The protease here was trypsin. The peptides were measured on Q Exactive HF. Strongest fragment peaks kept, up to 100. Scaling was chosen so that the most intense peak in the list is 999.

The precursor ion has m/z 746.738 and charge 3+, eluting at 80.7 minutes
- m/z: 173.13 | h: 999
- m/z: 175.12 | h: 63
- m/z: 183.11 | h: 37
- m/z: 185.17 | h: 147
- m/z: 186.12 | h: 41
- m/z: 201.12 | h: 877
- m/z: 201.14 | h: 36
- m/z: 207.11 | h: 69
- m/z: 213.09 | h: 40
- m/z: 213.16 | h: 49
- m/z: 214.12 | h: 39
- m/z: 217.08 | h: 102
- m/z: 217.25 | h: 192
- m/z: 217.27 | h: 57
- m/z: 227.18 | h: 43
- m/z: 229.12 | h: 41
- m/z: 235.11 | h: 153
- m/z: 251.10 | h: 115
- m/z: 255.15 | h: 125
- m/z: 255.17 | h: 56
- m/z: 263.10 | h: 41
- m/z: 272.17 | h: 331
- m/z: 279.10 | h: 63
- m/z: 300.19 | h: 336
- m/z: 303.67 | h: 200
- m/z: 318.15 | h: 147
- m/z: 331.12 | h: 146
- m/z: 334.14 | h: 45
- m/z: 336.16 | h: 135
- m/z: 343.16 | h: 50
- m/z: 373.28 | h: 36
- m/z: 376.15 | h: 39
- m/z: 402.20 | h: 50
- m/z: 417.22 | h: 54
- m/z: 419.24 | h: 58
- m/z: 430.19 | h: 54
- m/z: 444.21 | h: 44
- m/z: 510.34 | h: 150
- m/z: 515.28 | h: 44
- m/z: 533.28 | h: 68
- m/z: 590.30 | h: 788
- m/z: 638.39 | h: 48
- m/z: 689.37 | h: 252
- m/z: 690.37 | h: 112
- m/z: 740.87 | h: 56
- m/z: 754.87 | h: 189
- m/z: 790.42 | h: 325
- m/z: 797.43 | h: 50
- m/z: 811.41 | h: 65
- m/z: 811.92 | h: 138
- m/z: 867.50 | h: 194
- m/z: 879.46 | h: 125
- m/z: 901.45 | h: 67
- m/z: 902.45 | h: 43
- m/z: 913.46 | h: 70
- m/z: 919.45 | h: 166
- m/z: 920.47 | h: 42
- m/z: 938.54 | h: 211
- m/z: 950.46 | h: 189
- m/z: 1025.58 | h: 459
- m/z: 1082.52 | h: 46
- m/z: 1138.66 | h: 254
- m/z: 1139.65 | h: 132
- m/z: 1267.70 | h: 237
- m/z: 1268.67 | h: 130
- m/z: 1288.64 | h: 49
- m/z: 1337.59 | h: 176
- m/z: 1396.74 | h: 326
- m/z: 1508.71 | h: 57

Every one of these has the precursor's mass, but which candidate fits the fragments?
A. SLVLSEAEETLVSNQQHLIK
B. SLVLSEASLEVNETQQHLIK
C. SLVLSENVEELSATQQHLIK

SLVLSENVEELSATQQHLIK, listed as C.

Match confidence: 99%
Annotated peaks:
a(2) 173.13
b(2)-H2O 183.11
int LV-CO 185.17
int NV-CO 186.12
b(2) 201.12
int LV 213.16
int NV 214.12
int SE 217.08
int LI 227.18
int VE 229.12
b(3) 300.19
int SEN 331.12
int ENV 343.16
y(3) 373.28
int SENV 430.19
int LSEN 444.21
y(4) 510.34
y(5) 638.39
y(12)-NH3²⁺ 690.37
y(7) 867.50
y(16)²⁺ 913.46
y(8) 938.54
y(9) 1025.58
b(10)-H2O 1082.52
y(10) 1138.66
y(11) 1267.70
y(12) 1396.74
Looks chimeric with: YATVKPIRDEDGYIYDYETVGNFPR (4+, m/z 746.11): y(1) 175.12, b(2) 235.11, y(2) 272.17, b(3) 336.16, y(3) 419.24, y(4) 533.28, y(5) 590.30, y(6) 689.37, y(7) 790.42